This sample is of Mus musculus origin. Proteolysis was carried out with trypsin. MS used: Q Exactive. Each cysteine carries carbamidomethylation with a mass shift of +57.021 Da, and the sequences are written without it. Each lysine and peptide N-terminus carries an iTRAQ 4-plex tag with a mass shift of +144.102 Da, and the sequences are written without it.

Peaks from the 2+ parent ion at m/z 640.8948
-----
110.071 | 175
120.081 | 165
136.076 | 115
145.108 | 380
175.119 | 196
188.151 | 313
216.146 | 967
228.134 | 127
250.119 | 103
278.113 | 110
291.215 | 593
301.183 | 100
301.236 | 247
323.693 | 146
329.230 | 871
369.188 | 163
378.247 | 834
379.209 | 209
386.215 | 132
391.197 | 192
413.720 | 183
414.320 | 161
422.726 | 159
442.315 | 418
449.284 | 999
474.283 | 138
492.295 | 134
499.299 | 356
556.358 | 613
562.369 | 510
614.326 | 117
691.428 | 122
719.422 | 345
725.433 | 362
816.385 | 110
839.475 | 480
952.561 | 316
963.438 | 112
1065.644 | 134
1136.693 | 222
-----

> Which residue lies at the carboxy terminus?
K, lysine.

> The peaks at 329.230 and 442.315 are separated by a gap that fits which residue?
The gap amounts to 113.085; the matching residue is leucine or isoleucine (L/I) at residue mass 113.084.

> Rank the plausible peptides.
1. AILNYIASK | secure

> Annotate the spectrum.
291.22  y1
378.25  y2
449.28  y3
562.37  y4
725.43  y5
839.48  y6
952.56  y7
1065.64  y8
216.15  b1
329.23  b2
442.32  b3
556.36  b4
719.42  b5
188.15  a1
301.24  a2
414.32  a3
691.43  a5
228.13  internal LN
250.12  internal NY-CO
278.11  internal NY
391.20  internal LNY
136.08  immonium Y
145.11  whole tag

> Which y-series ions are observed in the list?
y1, y2, y3, y4, y5, y6, y7 and y8.